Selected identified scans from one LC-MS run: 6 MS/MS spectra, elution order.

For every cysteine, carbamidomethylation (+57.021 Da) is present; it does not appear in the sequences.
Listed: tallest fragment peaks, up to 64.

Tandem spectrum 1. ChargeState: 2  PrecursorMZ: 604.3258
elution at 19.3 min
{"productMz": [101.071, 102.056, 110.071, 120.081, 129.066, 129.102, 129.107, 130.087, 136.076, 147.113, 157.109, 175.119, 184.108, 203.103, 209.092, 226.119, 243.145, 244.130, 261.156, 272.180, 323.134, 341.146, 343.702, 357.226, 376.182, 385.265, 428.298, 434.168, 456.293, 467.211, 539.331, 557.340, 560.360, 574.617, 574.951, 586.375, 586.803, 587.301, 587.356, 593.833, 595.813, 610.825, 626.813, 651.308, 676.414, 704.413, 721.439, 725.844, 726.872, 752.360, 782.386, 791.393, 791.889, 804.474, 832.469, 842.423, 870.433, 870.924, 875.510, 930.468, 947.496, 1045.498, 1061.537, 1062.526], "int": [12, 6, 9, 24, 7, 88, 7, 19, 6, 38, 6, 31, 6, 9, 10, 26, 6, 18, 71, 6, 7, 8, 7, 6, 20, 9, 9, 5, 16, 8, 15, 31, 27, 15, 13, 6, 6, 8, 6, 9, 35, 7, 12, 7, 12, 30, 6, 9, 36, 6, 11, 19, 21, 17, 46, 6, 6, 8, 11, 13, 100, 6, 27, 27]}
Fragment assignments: y(1) at 147.113 | y(2) at 261.156 | y(3) at 376.182 | y(5) at 651.308 | y(6) at 752.360 | b(3) at 357.226 | b(4) at 456.293 | b(5) at 557.340 | b(6) at 704.413 | b(7) at 832.469 | b(8) at 947.496 | b(9) at 1061.537 | y(1)-H2O at 129.102 | y(1)-NH3 at 130.087 | y(2)-H2O at 243.145 | y(2)-NH3 at 244.130 | b(5)-H2O at 539.331 | b(6)-H2O^2+ at 343.702 | b(8)-NH3 at 930.468 | a(4) at 428.298 | a(6) at 676.414 | a(7) at 804.474 | p-NH3^2+ at 595.813 | Q immonium at 101.071 | F immonium at 120.081
Proposed sequence: RVTVTFQDNK (prob. 99%)

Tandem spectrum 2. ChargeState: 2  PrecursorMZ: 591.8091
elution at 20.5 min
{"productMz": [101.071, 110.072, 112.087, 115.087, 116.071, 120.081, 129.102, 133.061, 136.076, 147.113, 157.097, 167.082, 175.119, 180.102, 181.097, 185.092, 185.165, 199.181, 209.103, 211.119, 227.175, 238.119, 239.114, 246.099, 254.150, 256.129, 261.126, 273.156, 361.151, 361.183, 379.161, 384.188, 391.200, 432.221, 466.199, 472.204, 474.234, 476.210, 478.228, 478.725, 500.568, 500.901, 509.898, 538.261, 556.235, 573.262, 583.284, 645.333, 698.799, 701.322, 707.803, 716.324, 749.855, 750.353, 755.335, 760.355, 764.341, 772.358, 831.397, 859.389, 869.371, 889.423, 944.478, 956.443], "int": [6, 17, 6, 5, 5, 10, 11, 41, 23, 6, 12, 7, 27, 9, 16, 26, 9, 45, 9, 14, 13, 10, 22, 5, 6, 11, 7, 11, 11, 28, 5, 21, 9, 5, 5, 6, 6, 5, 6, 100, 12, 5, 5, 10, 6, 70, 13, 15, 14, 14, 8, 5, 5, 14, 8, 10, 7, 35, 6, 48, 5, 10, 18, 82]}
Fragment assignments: y(1) at 175.119 | y(3) at 361.183 | y(4) at 476.210 | y(5) at 573.262 | y(6) at 701.322 | y(7) at 772.358 | y(8) at 859.389 | y(9) at 956.443 | y(9)^2+ at 478.725 | b(2) at 227.175 | y(5)-NH3 at 556.235 | y(7)-NH3 at 755.335 | a(2) at 199.181 | internal-PS-CO at 157.097 | internal-PS-H2O at 167.082 | internal-PS at 185.092 | internal-PSA-H2O at 238.119 | internal-PSA at 256.129 | internal-PSAQ at 384.188 | Q immonium at 101.071 | R-NH3 immonium at 112.087
Proposed sequence: ILPSAQPDGER (prob. 99%)

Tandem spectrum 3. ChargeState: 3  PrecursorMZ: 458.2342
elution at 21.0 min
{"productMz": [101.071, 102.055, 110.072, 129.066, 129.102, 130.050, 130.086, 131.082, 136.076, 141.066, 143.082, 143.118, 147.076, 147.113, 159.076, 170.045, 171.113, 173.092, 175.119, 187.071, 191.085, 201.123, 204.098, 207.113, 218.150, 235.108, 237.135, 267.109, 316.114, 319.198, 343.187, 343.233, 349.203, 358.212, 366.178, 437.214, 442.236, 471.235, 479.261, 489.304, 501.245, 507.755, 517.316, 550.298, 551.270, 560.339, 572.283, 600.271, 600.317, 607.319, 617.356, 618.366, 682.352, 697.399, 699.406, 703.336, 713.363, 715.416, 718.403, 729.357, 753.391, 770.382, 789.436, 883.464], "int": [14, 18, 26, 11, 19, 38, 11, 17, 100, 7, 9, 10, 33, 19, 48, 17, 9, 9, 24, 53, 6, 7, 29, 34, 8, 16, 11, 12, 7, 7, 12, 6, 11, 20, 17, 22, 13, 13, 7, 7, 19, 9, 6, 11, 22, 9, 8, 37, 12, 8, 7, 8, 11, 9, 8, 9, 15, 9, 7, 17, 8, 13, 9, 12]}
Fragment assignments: y(1) at 147.113 | y(2) at 218.150 | y(3) at 319.198 | y(5) at 489.304 | y(6) at 560.339 | y(7) at 697.399 | y(7)^2+ at 349.203 | y(9) at 883.464 | y(9)^2+ at 442.236 | y(10)^2+ at 507.755 | y(11)^2+ at 551.270 | b(2) at 159.076 | y(1)-H2O at 129.102 | y(1)-NH3 at 130.086 | y(2)-NH3 at 201.123 | b(2)-H2O at 141.066 | a(2) at 131.082 | E immonium at 102.055 | H immonium at 110.072
Proposed sequence: TGLSMGEHAAVTAK (prob. 99%)
Looks chimeric with: YAVHEIGQ/2 at m/z 458.73, with y(1) at 147.076 | y(2) at 204.098 | b(2) at 235.108 | b(4) at 471.235 | y(6) at 682.352 | b(6) at 713.363 | y(7) at 753.391 | b(7) at 770.382

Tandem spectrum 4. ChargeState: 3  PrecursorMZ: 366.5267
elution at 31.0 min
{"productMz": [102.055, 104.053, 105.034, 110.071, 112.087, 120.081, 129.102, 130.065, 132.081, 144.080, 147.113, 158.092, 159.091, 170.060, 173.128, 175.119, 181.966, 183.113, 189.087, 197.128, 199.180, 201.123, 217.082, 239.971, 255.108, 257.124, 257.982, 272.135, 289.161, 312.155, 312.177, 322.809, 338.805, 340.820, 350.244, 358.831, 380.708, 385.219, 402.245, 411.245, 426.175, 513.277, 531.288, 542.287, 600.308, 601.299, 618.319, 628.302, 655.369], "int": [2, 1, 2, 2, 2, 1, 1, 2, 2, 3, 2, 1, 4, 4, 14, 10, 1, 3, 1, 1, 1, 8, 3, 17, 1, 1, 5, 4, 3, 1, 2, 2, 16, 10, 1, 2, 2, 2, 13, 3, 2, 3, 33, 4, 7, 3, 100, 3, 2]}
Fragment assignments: y(1) at 175.119 | y(2) at 312.177 | y(3) at 411.245 | y(4) at 542.287 | y(5) at 655.369 | y(1)-NH3 at 158.092 | b(4)-NH3 at 426.175 | M immonium at 104.053 | H immonium at 110.071 | R-NH3 immonium at 112.087 | W immonium at 159.091
Proposed sequence: WNAAIMVHR (prob. 90%)

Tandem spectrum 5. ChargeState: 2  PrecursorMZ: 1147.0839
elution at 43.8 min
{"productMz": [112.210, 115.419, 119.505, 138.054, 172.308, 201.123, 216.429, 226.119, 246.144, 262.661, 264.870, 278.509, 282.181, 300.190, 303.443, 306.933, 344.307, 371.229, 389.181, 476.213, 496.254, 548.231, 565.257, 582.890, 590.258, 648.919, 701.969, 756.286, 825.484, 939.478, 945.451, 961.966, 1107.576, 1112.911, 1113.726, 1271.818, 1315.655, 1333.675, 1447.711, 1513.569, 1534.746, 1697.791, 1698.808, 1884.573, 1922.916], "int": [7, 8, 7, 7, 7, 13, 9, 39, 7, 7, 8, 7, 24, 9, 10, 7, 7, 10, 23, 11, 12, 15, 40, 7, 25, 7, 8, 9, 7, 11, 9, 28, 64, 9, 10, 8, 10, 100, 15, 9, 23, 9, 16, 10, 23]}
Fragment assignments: y(4) at 496.254 | y(9) at 939.478 | y(11) at 1107.576 | y(13) at 1333.675 | y(14) at 1447.711 | y(15) at 1534.746 | y(16) at 1697.791 | y(18) at 1922.916 | y(18)^2+ at 961.966 | b(2) at 201.123 | b(3) at 300.190 | b(4) at 371.229 | y(13)-H2O at 1315.655 | b(3)-H2O at 282.181 | internal-PQ at 226.119 | internal-PQY at 389.181 | internal-PQYS at 476.213 | internal-PQYSN at 590.258 | y(16) iso1 at 1698.808
Proposed sequence: VTVAPQYSNPEPAGTATITGYR (prob. 90%)

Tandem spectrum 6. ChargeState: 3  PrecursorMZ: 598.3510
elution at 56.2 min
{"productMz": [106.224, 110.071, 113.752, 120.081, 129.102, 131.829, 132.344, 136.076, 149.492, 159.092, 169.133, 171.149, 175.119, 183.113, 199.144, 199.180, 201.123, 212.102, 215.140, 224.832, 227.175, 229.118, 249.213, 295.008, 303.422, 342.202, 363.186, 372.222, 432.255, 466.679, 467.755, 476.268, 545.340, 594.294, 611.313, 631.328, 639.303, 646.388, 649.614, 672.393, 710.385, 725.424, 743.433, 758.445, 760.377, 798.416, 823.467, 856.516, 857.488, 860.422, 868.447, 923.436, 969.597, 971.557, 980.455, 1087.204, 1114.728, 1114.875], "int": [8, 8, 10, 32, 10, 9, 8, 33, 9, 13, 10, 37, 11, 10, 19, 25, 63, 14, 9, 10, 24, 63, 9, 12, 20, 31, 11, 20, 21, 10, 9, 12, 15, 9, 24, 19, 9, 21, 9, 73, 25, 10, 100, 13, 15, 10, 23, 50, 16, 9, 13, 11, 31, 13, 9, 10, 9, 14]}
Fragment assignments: y(1) at 175.119 | y(4) at 432.255 | y(5) at 545.340 | y(6) at 646.388 | y(7) at 743.433 | y(7)^2+ at 372.222 | y(8) at 857.488 | b(7) at 611.313 | b(8) at 710.385 | b(9) at 823.467 | y(7)-H2O at 725.424 | b(7)-NH3 at 594.294 | a(2) at 169.133
Proposed sequence: VPANASAVILNPTLVASR (prob. 90%)

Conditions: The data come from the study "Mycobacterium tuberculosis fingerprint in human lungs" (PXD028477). Species in the dataset: Homo sapiens and Mycobacterium tuberculosis H37Rv. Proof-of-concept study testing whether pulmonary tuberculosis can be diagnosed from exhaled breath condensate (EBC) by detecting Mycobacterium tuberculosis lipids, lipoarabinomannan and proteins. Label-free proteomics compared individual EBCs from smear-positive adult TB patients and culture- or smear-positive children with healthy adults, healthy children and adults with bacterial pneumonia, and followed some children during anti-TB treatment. EBC lyophilised; 35 µg protein in 5% SDS, TCEP/chloroacetamide, S-Trap trypsin digestion; nanoLC C18 50 cm, 60 min gradient, Q Exactive HF-X DDA top12 HCD; Mascot search against human and M. tuberculosis H37Rv. Recorded for this sample: material: exhaled breath condensate; extract: total protein, trypsin digest. The protease here was trypsin. For these measurements the instrument was Q Exactive HF-X.